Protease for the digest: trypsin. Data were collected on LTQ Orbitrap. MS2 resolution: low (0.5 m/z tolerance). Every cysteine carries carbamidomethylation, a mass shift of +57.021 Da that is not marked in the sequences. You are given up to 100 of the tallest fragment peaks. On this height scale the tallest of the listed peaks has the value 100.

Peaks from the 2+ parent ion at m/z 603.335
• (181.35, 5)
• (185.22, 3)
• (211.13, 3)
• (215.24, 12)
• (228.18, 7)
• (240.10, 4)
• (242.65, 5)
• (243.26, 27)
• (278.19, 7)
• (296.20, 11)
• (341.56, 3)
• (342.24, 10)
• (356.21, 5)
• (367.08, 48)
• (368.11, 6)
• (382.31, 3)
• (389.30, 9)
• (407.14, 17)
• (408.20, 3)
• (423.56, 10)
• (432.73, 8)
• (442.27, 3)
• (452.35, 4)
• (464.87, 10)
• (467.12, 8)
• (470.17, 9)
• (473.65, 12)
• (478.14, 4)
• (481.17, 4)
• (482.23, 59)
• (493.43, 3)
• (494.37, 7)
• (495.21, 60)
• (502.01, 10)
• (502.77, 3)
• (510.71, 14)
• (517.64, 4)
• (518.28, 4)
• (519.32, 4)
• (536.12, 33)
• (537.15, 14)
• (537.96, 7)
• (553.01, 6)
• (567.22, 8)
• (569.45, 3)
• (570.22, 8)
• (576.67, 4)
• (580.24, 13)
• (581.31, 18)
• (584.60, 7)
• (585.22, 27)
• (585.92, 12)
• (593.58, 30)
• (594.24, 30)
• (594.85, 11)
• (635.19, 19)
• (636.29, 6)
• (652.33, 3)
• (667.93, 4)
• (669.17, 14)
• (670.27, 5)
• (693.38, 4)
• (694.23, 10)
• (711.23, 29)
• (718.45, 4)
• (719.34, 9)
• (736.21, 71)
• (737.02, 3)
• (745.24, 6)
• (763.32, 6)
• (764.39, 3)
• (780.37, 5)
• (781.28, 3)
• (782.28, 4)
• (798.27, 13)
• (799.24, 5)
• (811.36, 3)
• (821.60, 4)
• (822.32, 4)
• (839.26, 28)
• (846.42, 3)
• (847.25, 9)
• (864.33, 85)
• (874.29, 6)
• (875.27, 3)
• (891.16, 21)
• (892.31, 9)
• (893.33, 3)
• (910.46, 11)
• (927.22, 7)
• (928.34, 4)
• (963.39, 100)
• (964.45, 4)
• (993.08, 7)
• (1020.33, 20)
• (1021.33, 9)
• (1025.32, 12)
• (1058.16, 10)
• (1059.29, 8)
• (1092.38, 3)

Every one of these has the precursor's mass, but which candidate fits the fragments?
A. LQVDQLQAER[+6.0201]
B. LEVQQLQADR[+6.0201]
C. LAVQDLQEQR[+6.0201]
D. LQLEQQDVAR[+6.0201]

Option B. Matching b and y ions: 8 for A, 17 for B, 5 for C and 6 for D.

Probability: 99%
Explained peaks: y2 at 296.20, b3 at 342.24, y3 at 367.08, y3 isotope at 368.11, y7^2+ at 432.73, a4 at 442.27, b4 at 470.17, y4-NH3 at 478.14, y8^2+ at 482.23, y4 at 495.21, b5-H2O at 580.24, b5-NH3 at 581.31, precursor-H2O^2+ at 594.24, b6-H2O at 693.38, b6-NH3 at 694.23, b6 at 711.23, y6-NH3 at 719.34, y6 at 736.21, y6 isotope at 737.02, b7-NH3 at 822.32, b7 at 839.26, y7-H2O at 846.42, y7-NH3 at 847.25, y7 at 864.33, b8 at 910.46, y8 at 963.39, y8 isotope at 964.45, b9 at 1025.32, y9 at 1092.38